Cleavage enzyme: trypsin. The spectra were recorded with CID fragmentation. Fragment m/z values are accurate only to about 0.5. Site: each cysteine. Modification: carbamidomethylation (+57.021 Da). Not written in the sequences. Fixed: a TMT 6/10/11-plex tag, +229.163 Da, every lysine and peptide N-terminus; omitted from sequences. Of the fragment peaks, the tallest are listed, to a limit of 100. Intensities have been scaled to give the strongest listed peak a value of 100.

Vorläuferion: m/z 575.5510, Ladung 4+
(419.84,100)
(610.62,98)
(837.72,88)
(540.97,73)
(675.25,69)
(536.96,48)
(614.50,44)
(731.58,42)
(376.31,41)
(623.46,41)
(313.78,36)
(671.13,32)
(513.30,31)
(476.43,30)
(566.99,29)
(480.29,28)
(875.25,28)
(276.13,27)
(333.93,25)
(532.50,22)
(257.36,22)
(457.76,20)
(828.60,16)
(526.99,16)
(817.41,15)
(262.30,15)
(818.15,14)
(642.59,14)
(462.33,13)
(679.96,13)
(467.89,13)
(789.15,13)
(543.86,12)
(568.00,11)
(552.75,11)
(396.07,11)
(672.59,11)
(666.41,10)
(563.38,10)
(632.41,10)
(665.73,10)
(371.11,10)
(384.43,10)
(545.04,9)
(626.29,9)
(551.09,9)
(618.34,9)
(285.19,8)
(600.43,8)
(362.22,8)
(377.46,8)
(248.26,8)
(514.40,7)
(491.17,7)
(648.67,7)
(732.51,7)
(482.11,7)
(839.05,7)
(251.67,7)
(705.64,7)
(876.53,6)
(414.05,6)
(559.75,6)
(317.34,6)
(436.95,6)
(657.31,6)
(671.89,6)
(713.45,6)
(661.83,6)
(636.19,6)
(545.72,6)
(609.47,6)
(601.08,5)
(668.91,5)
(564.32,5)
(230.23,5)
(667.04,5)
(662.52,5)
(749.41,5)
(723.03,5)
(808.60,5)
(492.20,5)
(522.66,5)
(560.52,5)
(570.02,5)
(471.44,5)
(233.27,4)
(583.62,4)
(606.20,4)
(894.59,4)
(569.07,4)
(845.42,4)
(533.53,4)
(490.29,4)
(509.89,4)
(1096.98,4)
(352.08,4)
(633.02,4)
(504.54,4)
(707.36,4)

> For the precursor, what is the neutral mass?
Using (m/z − 1.00728) × 4, the mass is 2298.175 Da.

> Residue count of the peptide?
16 residues in total.

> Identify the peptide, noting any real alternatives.
SPHDGDLEFISMDLHK
Posterior probability: 99%
Other possibilities: nothing close

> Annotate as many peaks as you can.
257.36,y2^2
276.13,b3^2
313.78,y3^2
317.34,b1
333.93,b4^2
362.22,b5^2
376.31,y1
377.46,y1+i
419.84,b6^2
476.43,b7^2
480.29,y6^2
513.30,y2
514.40,y2+i
536.96,y7^2
540.97,b8^2
610.62,y8^2
614.50,b9^2
626.29,y3
666.41,b4
671.13,b10^2
675.25,y9^2
731.58,y10^2
789.15,y11^2
817.41,y12^2
828.60,b13-H2O^2
837.72,b13^2
875.25,y13^2

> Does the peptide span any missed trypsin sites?
It has none.

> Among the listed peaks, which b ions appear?
b1, b3, b4, b5, b6, b7, b8, b9, b10 and b13.

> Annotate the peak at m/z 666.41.
The ion b4 gives the peak at m/z 666.41; it corresponds to the first 4 residues (SPHD), charge 1+.